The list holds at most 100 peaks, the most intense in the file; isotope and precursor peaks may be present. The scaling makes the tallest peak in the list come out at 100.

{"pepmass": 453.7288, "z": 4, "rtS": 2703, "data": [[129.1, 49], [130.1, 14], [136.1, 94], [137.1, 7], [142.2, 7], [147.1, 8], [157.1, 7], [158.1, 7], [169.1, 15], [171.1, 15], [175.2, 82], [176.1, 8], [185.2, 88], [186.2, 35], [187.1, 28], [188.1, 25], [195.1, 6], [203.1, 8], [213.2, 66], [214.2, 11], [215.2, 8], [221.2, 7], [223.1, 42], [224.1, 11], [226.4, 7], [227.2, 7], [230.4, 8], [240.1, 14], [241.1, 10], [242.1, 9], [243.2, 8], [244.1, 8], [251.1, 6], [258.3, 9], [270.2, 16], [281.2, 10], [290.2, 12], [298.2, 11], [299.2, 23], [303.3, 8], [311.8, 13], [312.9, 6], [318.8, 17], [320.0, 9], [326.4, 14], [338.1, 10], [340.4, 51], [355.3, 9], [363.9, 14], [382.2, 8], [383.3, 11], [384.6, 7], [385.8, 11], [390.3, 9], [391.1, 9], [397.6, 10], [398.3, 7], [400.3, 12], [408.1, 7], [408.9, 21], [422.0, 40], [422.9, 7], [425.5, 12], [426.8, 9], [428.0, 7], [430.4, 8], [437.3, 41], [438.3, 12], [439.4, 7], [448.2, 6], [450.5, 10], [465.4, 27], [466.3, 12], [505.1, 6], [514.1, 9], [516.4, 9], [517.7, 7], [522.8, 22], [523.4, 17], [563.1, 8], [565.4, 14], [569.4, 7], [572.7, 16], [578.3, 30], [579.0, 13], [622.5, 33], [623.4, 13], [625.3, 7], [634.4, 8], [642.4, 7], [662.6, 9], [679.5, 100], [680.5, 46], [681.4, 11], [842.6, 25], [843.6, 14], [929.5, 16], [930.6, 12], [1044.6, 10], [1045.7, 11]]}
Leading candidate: IVLGQEQDSYGGKFDR, very strong
PTMs: none
Formula: C79H122N22O27
Precursor error: +0.6 ppm
Backbone bonds with an ion: 12 of 15
From protein: Serum amyloid P-component (APCS, P02743)
Location: 150-165
Neutral mass: 1810.886 Da
Residues the ladder does not order: I1-V2, Q5-Q7
Labelled peaks:
immonium Y	136.1
y1	175.2
a2	185.2
b2	213.2
y2	290.2
b3	326.4
y6^2+	340.4
b4	383.3
y7^2+	422.0
y3	437.3
y3 iso1	438.3
y8^2+	465.4
y9^2+	522.8
y4	565.4
y5	622.5
y11-H2O^2+	642.4
y6	679.5
y6 iso1	680.5
y7	842.6
y7 iso1	843.6
y8	929.5
y8 iso1	930.6
y9	1044.6

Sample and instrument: The sample is from Homo sapiens. Sample conditions: material: endomyocardial biopsy, amyloid-rich microdissected area; clinical group: cardiac amyloidosis; extract: S-Trap tryptic digest. Digested with trypsin. The peptide ions were fragmented by HCD; the mass spectrometer was Orbitrap Fusion. Fragments were measured at unit resolution, so match them within 0.5 m/z.